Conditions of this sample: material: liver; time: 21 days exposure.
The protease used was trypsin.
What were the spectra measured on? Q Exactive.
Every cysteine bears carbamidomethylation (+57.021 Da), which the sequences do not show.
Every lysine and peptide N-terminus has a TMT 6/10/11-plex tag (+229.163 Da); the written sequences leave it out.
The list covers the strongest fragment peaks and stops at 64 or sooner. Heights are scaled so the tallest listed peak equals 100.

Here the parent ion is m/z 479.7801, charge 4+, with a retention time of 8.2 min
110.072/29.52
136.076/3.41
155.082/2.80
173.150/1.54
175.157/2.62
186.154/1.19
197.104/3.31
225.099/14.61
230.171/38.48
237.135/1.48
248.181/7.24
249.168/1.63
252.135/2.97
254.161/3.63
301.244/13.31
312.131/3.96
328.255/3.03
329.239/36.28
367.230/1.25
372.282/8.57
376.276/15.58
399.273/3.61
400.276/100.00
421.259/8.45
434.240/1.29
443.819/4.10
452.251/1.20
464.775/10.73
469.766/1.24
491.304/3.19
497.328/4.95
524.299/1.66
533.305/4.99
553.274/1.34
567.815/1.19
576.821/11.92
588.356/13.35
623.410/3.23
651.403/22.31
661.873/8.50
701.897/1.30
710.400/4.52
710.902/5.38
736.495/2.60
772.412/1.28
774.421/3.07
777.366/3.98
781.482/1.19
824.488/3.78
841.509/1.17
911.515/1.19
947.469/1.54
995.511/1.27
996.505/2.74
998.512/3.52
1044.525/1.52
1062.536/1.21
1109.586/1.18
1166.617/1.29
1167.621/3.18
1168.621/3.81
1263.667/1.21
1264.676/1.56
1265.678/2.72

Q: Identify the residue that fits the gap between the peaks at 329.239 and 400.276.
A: The observed gap, 71.037, agrees with the residue mass of alanine (A), 71.037.

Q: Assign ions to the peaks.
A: [(376.276, "y1 +K"), (491.304, "y2 +D"), (588.356, "y3 +P"), (841.509, "y5 +PR"), (421.259, "y5++"), (464.775, "y6++ +S"), (533.305, "y7++ +H"), (576.821, "y8++ +S"), (661.873, "y10++ +GL"), (710.400, "y11++ +P"), (329.239, "b1 +V"), (400.276, "b2 +A"), (497.328, "b3 +P"), (651.403, "b5 +PG"), (824.488, "y5-NH3"), (911.515, "y6-NH3"), (524.299, "y7-H2O++"), (567.815, "y8-H2O++"), (301.244, "a1"), (372.282, "a2"), (623.410, "a5"), (155.082, "int. PG"), (197.104, "int. SH-CO"), (225.099, "int. SH"), (252.135, "int. PPG"), (254.161, "int. PR"), (312.131, "int. SHS"), (452.251, "int. PPGLS"), (110.072, "imm(H)"), (230.171, "cleaved tag"), (710.902, "y11++ M+1")]

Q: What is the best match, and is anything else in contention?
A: VAPPGLSHSPRPDK (confident)

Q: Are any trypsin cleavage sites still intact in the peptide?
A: Count: 0.

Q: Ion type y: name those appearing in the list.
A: y1, y2, y3, y5, y6, y7, y8, y10 and y11.

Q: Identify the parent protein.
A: Sodium/potassium-transporting ATPase subunit beta (atp1b1a, Q6NYH5), residues 71 to 84.